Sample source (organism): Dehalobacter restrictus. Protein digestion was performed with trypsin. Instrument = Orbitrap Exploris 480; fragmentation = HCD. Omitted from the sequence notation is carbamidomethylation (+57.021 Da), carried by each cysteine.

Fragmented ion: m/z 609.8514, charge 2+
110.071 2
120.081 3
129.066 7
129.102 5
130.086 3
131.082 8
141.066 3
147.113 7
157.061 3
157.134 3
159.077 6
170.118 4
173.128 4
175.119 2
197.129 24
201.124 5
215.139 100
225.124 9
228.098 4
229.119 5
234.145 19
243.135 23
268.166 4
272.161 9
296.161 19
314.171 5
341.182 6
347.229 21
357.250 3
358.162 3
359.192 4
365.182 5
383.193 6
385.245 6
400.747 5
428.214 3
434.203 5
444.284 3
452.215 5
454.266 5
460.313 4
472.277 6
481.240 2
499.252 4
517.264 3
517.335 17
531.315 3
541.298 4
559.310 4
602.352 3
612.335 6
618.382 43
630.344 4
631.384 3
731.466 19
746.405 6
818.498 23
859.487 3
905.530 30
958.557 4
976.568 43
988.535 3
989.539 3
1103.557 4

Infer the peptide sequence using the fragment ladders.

A precursor at m/z 609.8514 with charge 2+ means a neutral mass of 1217.688 Da.

Reading the y ions from the C-terminus, with water plus a proton (19.018) as the start:
y1 147.113: +128.095 = K
y2 234.145: +87.032 = S
y3 347.229: +113.084 = L/I
y4 460.313: +113.084 = L/I
y5 517.335: +57.022 = G
y6 618.382: +101.047 = T
y7 731.466: +113.084 = L/I
y8 818.498: +87.032 = S
y9 905.530: +87.032 = S
y10 976.568: +71.038 = A
Delta mass, final y ion to intact peptide (MH+): 242.13 = a gap consistent with E + L/I, or K + N

b series from the N-terminal end, starting value H+ (1.007):
b2 243.135: +242.128 = a gap consistent with E + L/I, or K + N
b3 314.171: +71.036 = A

The steps fix (242.128 Da)ASSLTGLLSK, where a mass stands for residues that they leave open. Each L may be isoleucine.

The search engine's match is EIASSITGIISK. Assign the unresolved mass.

Gap 242.128 -> EI (242.127)
Peptide mass: 1217.687 Da (calculated).

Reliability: confident, 99%
Identified fragments: y1-H2O at 129.10; y1-NH3 at 130.09; internal AS-CO at 131.08; internal AS-H2O at 141.07; y1 at 147.11; internal AS at 159.08; internal SI-CO at 173.13; internal SI at 201.12; a2 at 215.14; b2-H2O at 225.12; y2 at 234.15; b2 at 243.14; internal IAS at 272.16; b3-H2O at 296.16; b3 at 314.17; y3 at 347.23; internal IASS at 359.19; b4-H2O at 383.19; internal ITGI at 385.25; y8-H2O^2 at 400.75; y4 at 460.31; y5 at 517.34; y6 at 618.38; y7 at 731.47; y8 at 818.50; y9 at 905.53; y10-H2O at 958.56; y10 at 976.57
Another precursor seems to contribute: IDEIDTELLR/2 at m/z 608.82, with y1 at 175.12; b2 at 229.12; b3 at 358.16; y6 at 746.41; y7 at 859.49; y8 at 988.54; y9 at 1103.56